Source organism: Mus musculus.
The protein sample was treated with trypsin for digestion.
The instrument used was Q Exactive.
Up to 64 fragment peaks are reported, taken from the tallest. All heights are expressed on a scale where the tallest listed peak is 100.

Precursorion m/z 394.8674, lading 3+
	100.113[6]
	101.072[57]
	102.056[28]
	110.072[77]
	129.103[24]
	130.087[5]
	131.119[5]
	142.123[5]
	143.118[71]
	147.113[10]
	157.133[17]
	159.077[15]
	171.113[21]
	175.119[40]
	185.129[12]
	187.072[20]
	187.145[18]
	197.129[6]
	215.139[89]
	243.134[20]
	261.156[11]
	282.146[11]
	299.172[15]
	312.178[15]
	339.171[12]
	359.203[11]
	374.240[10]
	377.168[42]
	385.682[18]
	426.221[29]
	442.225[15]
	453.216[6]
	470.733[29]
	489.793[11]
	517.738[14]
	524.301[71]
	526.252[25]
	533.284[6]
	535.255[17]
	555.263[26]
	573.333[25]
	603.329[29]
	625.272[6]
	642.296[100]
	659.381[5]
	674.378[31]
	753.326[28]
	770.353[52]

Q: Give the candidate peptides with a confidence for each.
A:
- LEGLQSENHR, 0.99

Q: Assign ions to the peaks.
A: y1 175.119, y2 312.178, y3 426.221, y4 555.263, y5 642.296, y6 770.353, y6 2+ 385.682, y7 2+ 442.225, y8 2+ 470.733, y9 2+ 535.255, b2 243.134, y5-NH3 625.272, y6-NH3 753.326, y6-NH3 2+ 377.168, y9-H2O 2+ 526.252, b3-H2O 282.146, a2 215.139, int. GL-CO 143.118, int. EG-CO 159.077, int. GL 171.113, int. EG 187.072, int. GLQ 299.172, imm. Q 101.072, imm. E 102.056, imm. H 110.072

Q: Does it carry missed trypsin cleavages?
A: None were missed.

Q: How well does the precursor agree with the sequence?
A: Referenced to the computed m/z of 394.8669, the error is +1.2 ppm.

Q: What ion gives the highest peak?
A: At m/z 642.296: y5, corresponding to the last 5 residues (SENHR), charge 1+.

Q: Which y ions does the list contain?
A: y1, y2, y3, y4, y5, y6, y7, y8 and y9.